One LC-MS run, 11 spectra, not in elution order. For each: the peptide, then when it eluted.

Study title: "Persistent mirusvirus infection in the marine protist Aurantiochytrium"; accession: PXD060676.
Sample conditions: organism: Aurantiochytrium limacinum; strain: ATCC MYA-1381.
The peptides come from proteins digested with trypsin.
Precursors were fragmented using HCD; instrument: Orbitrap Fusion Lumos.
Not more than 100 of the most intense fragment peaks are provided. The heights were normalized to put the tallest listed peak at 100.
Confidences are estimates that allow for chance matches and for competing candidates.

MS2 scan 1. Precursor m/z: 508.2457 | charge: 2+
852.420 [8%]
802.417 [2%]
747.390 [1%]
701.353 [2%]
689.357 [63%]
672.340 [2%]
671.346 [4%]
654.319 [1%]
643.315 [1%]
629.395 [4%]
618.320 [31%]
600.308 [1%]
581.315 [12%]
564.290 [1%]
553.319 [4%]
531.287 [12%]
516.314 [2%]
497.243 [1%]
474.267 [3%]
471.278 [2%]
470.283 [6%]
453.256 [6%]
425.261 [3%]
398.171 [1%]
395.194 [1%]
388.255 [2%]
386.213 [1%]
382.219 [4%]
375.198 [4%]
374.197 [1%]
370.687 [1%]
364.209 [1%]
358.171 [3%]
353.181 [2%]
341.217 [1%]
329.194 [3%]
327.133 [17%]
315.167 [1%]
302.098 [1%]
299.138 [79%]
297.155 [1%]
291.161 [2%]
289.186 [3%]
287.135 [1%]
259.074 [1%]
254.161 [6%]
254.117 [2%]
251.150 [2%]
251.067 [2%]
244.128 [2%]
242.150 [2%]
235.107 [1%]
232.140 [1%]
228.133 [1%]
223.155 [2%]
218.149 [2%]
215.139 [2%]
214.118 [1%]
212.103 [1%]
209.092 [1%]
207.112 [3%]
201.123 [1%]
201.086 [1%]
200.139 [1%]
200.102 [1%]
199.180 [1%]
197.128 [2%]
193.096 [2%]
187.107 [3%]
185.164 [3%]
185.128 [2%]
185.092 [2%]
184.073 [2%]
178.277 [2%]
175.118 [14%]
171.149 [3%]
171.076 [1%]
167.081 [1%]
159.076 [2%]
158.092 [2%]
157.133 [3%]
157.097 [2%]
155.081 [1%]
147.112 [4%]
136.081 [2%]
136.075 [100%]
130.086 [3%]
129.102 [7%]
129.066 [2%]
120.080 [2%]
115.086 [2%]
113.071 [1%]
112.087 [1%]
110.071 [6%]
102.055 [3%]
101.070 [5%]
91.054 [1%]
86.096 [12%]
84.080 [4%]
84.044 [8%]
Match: YYASGVAER (almost certain, 99%)
Labelled peaks: immonium Y at 136.075 | a2 at 299.138 | y7 at 689.357 | y6 at 618.320 | b2 at 327.133 | y1 at 175.118 | y5 at 531.287 | immonium E-H2O at 84.044 | y8 at 852.420 | internal-GV-CO at 129.102 | y7-H2O at 671.346 | y3 at 375.198 | y3-NH3 at 358.171 | immonium E at 102.055 | internal-YA-CO at 207.112 | y4 at 474.267 | internal-GV at 157.097 | y1-NH3 at 158.092 | internal-AS at 159.076 | internal-SGV at 244.128 | internal-YA at 235.107 | y6-H2O at 600.308 | b3 at 398.171 | y2-NH3 at 287.135 | internal-ASGV at 315.167 | immonium R-NH3 at 112.087 | internal-GVA at 228.133 | internal-AE at 201.086
Recorded at 27.4 min

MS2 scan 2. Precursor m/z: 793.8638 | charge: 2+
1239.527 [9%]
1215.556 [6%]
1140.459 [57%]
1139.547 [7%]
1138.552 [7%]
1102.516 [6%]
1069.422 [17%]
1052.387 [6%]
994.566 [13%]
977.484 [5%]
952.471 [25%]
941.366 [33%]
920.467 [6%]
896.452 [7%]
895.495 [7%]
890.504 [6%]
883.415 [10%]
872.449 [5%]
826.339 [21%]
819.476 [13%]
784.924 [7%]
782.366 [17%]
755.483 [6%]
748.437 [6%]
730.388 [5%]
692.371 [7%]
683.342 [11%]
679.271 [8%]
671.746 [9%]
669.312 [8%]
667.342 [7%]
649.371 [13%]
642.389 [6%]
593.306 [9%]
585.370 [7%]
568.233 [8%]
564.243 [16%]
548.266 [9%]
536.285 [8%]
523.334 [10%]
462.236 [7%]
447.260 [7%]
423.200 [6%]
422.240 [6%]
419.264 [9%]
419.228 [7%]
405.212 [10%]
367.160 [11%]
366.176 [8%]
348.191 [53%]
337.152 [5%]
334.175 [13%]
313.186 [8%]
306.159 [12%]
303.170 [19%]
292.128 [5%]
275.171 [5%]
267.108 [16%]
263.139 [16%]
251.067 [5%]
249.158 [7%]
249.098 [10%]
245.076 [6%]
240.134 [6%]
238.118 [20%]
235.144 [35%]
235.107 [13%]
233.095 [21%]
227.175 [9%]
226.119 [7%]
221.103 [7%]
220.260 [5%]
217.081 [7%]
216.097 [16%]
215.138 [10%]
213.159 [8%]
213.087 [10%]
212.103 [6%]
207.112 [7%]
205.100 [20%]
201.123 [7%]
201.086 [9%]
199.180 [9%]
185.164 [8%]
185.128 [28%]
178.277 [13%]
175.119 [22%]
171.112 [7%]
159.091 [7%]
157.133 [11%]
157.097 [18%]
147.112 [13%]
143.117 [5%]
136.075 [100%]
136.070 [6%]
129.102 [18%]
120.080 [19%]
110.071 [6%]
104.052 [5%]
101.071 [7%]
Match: LAYVAQDFDEEMR (almost certain, 99%)
Labelled peaks: immonium Y at 136.075 | y9 at 1140.459 | b3 at 348.191 | y7 at 941.366 | b2 at 185.128 | y1 at 175.119 | y6 at 826.339 | immonium F at 120.080 | y8 at 1069.422 | y4 at 564.243 | internal-AYV at 334.175 | y2 at 306.159 | a2 at 157.133 | internal-AYVA at 405.212 | y10 at 1239.527 | a4 at 419.264 | y5 at 679.271 | immonium Q at 101.071 | internal-YVAQ at 462.236 | b4 at 447.260 | y8-NH3 at 1052.387 | immonium M at 104.052
Recorded at 59.6 min

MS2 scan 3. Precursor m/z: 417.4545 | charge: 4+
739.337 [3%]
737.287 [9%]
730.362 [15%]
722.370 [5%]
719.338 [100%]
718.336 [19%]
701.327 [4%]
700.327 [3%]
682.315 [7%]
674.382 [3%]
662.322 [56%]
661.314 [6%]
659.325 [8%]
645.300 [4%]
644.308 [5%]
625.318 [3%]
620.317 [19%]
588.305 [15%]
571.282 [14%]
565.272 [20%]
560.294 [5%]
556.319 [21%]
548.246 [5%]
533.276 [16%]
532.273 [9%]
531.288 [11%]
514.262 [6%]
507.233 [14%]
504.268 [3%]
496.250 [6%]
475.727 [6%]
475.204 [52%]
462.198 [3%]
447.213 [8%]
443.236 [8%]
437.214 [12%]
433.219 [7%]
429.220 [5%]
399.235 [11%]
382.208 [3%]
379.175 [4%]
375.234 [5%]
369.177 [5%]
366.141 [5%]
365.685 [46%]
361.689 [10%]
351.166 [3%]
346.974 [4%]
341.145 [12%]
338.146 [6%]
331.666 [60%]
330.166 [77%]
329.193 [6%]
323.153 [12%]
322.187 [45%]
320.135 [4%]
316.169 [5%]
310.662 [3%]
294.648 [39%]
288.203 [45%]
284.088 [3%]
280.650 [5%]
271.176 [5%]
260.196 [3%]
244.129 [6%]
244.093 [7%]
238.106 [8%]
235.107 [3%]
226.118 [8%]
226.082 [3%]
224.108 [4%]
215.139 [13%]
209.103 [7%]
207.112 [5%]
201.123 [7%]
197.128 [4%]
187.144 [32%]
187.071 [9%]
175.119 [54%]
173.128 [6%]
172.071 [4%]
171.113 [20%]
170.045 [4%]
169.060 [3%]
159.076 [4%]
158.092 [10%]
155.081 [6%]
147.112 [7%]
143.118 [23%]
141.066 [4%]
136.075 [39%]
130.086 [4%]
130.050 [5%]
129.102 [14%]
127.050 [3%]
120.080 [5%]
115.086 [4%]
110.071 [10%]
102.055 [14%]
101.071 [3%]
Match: HAEHIAAYGEGNELR (almost certain, 99%)
Labelled peaks: b6++ at 330.166 | y1 at 175.119 | b4 at 475.204 | b7++ at 365.685 | y2 at 288.203 | internal-HIA at 322.187 | b5++ at 294.648 | immonium Y at 136.075 | b7 at 730.362 | y5 at 588.305 | immonium E at 102.055 | y5-NH3 at 571.282 | y3-H2O at 399.235 | y4 at 531.288 | immonium H at 110.071 | y1-NH3 at 158.092 | b8++ at 447.213 | b4++ at 238.106 | b6 at 659.325 | internal-GEG at 244.093 | b2 at 209.103 | b9++ at 475.727 | y4-NH3 at 514.262 | b3 at 338.146 | b7+++ at 244.129 | y2-NH3 at 271.176 | y7-NH3++ at 379.175 | b3-H2O at 320.135 | y6-NH3 at 700.327 | internal-GEG-H2O at 226.082
Recorded at 30.6 min

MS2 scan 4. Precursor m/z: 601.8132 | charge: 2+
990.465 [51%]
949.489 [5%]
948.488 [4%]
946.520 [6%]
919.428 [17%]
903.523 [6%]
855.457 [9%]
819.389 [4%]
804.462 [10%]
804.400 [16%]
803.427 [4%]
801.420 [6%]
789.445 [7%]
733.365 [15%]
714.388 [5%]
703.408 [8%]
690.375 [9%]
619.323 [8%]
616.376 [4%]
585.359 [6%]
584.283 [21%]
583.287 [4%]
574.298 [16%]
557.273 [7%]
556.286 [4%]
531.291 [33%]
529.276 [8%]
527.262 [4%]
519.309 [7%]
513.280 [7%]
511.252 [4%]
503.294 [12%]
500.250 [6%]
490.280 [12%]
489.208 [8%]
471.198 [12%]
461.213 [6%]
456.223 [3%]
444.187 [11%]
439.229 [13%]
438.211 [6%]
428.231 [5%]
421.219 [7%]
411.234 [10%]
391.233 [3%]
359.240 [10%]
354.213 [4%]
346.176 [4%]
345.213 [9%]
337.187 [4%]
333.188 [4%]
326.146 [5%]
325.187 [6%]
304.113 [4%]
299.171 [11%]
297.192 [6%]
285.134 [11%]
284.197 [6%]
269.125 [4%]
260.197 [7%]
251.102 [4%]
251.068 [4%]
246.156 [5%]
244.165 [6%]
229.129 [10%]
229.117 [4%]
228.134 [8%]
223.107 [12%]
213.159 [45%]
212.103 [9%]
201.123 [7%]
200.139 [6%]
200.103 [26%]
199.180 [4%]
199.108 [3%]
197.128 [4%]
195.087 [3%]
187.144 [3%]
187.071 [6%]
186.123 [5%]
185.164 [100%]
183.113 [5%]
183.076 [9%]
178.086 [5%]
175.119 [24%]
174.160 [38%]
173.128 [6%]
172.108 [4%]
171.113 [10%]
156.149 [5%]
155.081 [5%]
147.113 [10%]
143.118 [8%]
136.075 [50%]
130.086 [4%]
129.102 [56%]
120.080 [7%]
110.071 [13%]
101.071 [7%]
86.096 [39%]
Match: IVADANEMLAR (almost certain, 99%)
Labelled peaks: a2 at 185.164 | y9 at 990.465 | b2 at 213.159 | immonium L/I at 86.096 | y1 at 175.119 | y8 at 919.428 | y7 at 804.400 | y6 at 733.365 | y4 at 490.280 | y2-NH3 at 229.129 | y3 at 359.240 | y5 at 619.323 | b3 at 284.197 | y2 at 246.156
Recorded at 44.1 min

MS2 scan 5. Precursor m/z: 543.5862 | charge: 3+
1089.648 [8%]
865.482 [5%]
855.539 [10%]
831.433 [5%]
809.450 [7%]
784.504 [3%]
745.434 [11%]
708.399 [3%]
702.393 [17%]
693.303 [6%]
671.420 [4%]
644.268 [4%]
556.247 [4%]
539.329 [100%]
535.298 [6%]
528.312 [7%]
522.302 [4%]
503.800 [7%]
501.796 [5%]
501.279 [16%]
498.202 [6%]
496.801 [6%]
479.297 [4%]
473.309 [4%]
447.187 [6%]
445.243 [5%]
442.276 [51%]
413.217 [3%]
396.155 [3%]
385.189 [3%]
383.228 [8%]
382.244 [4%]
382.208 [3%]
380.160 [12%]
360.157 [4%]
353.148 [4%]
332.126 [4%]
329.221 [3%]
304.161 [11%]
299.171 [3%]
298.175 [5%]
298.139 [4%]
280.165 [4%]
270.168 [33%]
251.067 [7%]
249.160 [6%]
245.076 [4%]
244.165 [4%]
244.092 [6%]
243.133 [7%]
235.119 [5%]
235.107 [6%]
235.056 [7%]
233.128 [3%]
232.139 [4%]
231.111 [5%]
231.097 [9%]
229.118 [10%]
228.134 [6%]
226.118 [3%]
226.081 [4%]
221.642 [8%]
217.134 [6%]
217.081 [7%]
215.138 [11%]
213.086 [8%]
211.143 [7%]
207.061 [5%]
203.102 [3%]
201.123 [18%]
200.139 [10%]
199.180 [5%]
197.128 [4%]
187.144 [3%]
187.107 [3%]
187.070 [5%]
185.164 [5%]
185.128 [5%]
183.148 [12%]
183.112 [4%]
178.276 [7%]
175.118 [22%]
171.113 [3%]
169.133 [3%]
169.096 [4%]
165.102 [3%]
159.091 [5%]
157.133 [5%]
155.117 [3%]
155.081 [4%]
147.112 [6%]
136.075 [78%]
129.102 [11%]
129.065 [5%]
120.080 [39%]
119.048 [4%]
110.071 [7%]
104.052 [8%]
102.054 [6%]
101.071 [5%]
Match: MCVESFTEYPPLGR (almost certain, 99%)
Labelled peaks: y5 at 539.329 | immonium Y at 136.075 | y4 at 442.276 | immonium F at 120.080 | y5++ at 270.168 | y1 at 175.118 | internal-VE-CO at 201.123 | y6 at 702.393 | internal-PL-CO at 183.148 | internal-VE at 229.118 | internal-TE at 231.097 | y4++ at 221.642 | internal-TE-H2O at 213.086 | immonium M at 104.052 | b2 at 235.056 | internal-PL at 211.143 | internal-ES at 217.081 | internal-SF at 235.107 | immonium E at 102.054 | y7 at 831.433 | a2 at 207.061 | y5-NH3 at 522.302 | y2 at 232.139 | internal-CVE at 332.126 | internal-LG at 171.113 | internal-TE-CO at 203.102
Recorded at 65.7 min

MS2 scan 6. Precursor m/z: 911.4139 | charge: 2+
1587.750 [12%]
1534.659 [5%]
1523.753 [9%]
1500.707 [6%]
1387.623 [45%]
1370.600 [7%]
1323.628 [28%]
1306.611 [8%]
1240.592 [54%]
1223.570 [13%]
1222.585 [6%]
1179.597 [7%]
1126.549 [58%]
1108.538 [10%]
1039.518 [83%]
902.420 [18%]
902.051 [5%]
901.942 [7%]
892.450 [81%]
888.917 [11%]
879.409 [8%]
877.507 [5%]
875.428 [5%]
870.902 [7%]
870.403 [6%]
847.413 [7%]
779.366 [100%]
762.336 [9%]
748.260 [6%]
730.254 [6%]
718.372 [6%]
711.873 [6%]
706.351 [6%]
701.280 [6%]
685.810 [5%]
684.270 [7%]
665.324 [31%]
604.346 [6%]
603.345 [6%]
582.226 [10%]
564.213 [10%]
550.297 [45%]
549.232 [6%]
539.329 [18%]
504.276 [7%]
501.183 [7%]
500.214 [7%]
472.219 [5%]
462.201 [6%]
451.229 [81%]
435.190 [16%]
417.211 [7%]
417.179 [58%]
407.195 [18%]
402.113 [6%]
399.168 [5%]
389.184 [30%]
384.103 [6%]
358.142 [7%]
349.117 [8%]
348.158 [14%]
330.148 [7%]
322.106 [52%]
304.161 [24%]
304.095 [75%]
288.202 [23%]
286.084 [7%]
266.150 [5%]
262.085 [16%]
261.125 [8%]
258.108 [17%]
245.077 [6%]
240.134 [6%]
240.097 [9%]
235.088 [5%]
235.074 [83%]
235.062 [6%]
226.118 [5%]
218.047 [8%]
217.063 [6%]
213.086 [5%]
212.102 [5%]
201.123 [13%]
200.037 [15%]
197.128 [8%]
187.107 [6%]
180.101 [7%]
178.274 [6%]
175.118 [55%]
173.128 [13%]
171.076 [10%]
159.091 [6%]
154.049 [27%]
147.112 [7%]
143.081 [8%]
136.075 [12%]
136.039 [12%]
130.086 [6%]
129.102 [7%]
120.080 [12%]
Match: SM[Oxidation]SIM[Oxidation]NSFINDVFER (almost certain, 99%)
Labelled peaks: y6 at 779.366 | y8 at 1039.518 | b2 at 235.074 | y3 at 451.229 | y7 at 892.450 | b3-H2O at 304.095 | b4-H2O at 417.179 | y9 at 1126.549 | y1 at 175.118 | y10 at 1240.592 | b3 at 322.106 | y4 at 550.297 | y11 at 1387.623 | y5 at 665.324 | y11-CH4SO at 1323.628 | y2 at 304.161 | a4 at 407.195 | b3-CH4SO at 258.108 | b4 at 435.190 | internal-M[Oxidation]N at 262.085 | internal-M[Oxidation]SI at 348.158 | internal-SI at 201.123 | internal-SI-CO at 173.128 | y10-NH3 at 1223.570 | y13 at 1587.750 | immonium F at 120.080 | b5 at 582.226 | b2-CH4SO at 171.076 | y9-H2O at 1108.538 | b5-H2O at 564.213 | y13-CH4SO at 1523.753 | y6-NH3 at 762.336 | internal-M[Oxidation]NS at 349.117 | parent-CH4SO++ at 879.409 | internal-IM[Oxidation] at 261.125 | y11-NH3 at 1370.600 | internal-M[Oxidation]SI-H2O at 330.148 | y12 at 1500.707 | y10-H2O at 1222.585 | b2-H2O at 217.063 | internal-SIM[Oxidation]N at 462.201 | y11-NH3++ at 685.810 | y7-NH3 at 875.428
Recorded at 72.6 min

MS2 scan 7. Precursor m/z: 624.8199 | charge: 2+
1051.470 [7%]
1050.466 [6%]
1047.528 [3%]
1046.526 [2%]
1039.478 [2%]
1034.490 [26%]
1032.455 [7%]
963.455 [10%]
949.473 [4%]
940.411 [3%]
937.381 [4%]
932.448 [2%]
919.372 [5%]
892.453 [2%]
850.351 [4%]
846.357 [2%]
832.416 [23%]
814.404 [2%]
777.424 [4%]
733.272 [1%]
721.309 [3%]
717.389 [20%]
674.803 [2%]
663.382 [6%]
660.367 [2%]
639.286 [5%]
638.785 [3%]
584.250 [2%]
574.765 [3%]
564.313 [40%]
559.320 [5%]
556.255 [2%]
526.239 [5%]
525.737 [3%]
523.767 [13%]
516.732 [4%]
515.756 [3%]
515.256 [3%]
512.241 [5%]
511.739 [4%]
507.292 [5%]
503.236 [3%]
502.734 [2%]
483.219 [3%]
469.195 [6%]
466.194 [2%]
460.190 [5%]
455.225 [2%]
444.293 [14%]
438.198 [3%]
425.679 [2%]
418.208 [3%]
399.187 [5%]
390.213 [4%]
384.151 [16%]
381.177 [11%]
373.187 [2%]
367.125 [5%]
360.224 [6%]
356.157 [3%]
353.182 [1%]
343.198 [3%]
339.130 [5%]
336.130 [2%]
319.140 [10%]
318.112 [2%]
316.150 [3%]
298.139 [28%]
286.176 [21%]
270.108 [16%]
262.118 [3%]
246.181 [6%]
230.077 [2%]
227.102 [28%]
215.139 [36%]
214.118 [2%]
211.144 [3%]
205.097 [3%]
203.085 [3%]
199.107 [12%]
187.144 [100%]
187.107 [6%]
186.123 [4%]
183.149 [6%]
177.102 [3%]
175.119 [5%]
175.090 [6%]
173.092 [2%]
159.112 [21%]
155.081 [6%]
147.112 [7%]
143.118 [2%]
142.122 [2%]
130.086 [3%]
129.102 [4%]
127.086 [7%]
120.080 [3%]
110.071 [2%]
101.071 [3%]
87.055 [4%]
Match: TIAMDGTDGLVR (almost certain, 99%)
Labelled peaks: a2 at 187.144 | b2 at 215.139 | y10 at 1034.490 | y8 at 832.416 | b3 at 286.176 | y7 at 717.389 | y4 at 444.293 | y9 at 963.455 | y1 at 175.119 | y5 at 559.320 | y6 at 660.367 | y8-H2O at 814.404 | internal-AMD at 318.112
Recorded at 47.8 min

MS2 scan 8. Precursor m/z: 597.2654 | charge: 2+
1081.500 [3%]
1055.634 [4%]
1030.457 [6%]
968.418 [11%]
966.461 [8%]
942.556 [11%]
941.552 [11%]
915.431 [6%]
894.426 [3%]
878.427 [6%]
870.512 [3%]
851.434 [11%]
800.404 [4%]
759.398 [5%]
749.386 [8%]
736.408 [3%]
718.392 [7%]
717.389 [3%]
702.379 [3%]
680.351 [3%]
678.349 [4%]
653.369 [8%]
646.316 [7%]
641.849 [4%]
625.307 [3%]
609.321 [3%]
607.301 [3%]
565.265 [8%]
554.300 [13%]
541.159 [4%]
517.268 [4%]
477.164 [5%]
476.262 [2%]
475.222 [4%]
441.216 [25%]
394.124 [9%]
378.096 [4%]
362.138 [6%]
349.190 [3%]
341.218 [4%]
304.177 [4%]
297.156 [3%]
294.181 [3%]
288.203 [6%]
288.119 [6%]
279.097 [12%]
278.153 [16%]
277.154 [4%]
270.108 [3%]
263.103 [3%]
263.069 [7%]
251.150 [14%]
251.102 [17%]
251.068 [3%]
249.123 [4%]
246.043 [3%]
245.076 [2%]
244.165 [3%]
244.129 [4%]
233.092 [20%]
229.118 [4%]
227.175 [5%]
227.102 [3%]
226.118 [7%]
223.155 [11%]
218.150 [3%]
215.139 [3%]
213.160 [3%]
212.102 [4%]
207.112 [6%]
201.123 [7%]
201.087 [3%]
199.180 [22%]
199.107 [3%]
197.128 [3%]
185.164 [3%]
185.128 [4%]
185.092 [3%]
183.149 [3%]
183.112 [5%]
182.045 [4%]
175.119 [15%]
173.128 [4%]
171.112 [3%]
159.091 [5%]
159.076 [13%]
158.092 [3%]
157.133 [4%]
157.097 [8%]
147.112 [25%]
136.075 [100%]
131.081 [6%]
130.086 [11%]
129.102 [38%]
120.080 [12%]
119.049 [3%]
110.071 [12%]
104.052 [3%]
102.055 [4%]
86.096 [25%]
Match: YDDM[Oxidation]VLYMK (almost certain, 99%)
Labelled peaks: immonium Y at 136.075 | y1-H2O at 129.102 | y1 at 147.112 | y3 at 441.216 | immonium L/I at 86.096 | a2 at 251.102 | y2 at 278.153 | y4 at 554.300 | b2 at 279.097 | y7-CH4SO at 851.434 | y1-NH3 at 130.086 | b3 at 394.124 | y5 at 653.369 | y8-CH4SO at 966.461 | parent-CH4SO++ at 565.265 | y8 at 1030.457 | y7 at 915.431 | internal-DM[Oxidation]V at 362.138 | b4-CH4SO at 477.164 | internal-DDM[Oxidation] at 378.096 | b4 at 541.159 | y6 at 800.404 | internal-DM[Oxidation]VL at 475.222 | y6-CH4SO at 736.408 | immonium M at 104.052
Recorded at 48.7 min

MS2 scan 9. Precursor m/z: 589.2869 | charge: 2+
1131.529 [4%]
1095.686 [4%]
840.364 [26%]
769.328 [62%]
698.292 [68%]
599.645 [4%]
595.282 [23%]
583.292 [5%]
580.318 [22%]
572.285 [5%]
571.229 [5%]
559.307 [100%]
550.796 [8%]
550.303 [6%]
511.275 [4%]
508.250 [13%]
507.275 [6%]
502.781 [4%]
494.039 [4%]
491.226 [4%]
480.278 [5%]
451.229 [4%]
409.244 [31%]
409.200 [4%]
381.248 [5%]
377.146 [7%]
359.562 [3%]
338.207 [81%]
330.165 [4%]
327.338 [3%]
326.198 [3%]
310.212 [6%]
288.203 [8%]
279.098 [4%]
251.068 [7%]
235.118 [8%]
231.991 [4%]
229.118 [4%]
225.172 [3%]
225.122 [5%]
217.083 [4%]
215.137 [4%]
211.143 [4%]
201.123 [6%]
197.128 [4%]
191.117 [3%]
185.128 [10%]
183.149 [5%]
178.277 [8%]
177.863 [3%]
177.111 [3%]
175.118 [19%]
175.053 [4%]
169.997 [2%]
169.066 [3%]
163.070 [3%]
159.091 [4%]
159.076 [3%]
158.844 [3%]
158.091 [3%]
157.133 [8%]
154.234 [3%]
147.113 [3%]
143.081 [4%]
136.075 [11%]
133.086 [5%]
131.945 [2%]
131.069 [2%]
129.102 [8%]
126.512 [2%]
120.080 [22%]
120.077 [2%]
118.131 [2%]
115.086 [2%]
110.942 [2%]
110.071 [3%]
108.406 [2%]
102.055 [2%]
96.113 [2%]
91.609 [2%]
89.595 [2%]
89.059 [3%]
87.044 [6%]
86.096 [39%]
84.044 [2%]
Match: [Gln->pyro-Glu]-QILAACSGFER (almost certain, 99%)
Labelled peaks: b3 at 338.207 | y6 at 698.292 | y7 at 769.328 | immonium L/I at 86.096 | b4 at 409.244 | y8 at 840.364 | y5 at 595.282 | immonium F at 120.080 | y1 at 175.118 | y4 at 508.250 | internal-LA at 185.128 | internal-LA-CO at 157.133 | a3 at 310.212 | b2 at 225.122 | a4 at 381.248 | b5 at 480.278 | b6 at 583.292 | y3 at 451.229 | a2 at 197.128 | internal-AA at 143.081 | internal-AC at 175.053 | y4-NH3 at 491.226 | y1-NH3 at 158.091 | immonium E at 102.055 | internal-AA-CO at 115.086 | a1 at 84.044
Recorded at 72.1 min

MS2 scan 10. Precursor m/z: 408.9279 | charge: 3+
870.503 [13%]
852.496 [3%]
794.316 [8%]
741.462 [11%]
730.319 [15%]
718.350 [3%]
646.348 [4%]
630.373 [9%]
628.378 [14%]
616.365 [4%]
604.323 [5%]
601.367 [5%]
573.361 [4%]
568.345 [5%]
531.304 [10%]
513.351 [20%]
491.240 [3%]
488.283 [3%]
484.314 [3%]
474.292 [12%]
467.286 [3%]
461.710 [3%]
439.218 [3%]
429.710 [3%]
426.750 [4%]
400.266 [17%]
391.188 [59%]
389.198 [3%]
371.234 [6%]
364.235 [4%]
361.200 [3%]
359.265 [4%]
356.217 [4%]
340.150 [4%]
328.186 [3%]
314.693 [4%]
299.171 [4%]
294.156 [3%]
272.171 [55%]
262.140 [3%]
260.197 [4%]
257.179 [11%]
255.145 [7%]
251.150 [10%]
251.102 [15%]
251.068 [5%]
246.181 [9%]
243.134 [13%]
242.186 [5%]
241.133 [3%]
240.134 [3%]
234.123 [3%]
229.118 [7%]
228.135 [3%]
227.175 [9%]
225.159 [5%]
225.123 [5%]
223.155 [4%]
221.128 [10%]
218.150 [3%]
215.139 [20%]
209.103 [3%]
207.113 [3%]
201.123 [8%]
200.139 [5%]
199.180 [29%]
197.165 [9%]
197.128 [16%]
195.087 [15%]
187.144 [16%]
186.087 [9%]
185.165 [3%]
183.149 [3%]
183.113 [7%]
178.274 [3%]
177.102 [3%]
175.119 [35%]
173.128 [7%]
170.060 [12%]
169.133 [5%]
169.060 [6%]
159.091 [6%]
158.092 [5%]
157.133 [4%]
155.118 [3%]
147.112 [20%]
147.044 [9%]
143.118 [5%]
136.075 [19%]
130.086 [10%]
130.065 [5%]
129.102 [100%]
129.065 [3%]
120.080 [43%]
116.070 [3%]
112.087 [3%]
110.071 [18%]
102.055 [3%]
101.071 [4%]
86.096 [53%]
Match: KLIELDLKPR (almost certain, 99%)
Labelled peaks: y2 at 272.171 | immonium L/I at 86.096 | y1 at 175.119 | y4 at 513.351 | y3 at 400.266 | y5 at 628.378 | y7 at 870.503 | y4++ at 257.179 | y6 at 741.462 | y2-NH3 at 255.145 | y6++ at 371.234 | b3-H2O++ at 169.133 | y1-NH3 at 158.092 | b2-NH3 at 225.159 | b2 at 242.186 | internal-LIE at 356.217 | y7-H2O++ at 426.750 | y5++ at 314.693 | b4 at 484.314 | b4-NH3 at 467.286 | y7-H2O at 852.496 | immonium R-NH3 at 112.087 | immonium E at 102.055
Recorded at 45.3 min

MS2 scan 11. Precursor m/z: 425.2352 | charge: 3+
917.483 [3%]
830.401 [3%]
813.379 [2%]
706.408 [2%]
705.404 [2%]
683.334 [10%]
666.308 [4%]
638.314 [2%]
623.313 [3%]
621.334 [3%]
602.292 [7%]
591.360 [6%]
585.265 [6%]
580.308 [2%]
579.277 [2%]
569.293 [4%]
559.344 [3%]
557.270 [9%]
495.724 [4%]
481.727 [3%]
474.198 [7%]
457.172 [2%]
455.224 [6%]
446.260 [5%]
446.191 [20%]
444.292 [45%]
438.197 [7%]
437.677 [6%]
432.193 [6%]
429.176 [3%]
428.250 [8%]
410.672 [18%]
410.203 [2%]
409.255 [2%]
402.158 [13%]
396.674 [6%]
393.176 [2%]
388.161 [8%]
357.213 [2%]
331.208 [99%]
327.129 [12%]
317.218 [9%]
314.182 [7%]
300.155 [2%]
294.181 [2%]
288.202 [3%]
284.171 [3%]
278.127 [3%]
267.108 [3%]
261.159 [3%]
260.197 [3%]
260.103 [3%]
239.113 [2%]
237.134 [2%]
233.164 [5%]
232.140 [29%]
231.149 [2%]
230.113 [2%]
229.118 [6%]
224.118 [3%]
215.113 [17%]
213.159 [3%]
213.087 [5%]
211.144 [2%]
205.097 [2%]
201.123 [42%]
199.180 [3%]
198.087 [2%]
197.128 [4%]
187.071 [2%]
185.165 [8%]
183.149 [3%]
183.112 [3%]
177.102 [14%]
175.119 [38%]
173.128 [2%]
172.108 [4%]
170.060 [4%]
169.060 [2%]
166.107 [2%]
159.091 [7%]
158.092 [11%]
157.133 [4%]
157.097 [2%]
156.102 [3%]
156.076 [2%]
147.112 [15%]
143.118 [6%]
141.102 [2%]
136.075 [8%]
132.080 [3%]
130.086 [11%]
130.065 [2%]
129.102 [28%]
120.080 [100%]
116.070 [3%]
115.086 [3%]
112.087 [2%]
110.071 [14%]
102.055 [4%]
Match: DIKPDNFLVGR (almost certain, 99%)
Labelled peaks: immonium F at 120.080 | y3 at 331.208 | y4 at 444.292 | a2 at 201.123 | y1 at 175.119 | y2 at 232.140 | internal-VG-CO at 129.102 | y2-NH3 at 215.113 | internal-PDN at 327.129 | y1-NH3 at 158.092 | b6 at 683.334 | internal-LV-CO at 185.165 | internal-PDNF at 474.198 | y3-NH3 at 314.182 | b2 at 229.118 | y5 at 591.360 | internal-KPDN at 455.224 | internal-FL-CO at 233.164 | internal-PD at 213.087 | b6-NH3 at 666.308 | b5 at 569.293 | b7 at 830.401 | y8 at 917.483 | internal-LV at 213.159 | internal-FL at 261.159 | immonium R-NH3 at 112.087 | internal-VG at 157.097 | y3++ at 166.107 | b3 at 357.213 | b7-NH3 at 813.379 | y6 at 705.404
Recorded at 52.3 min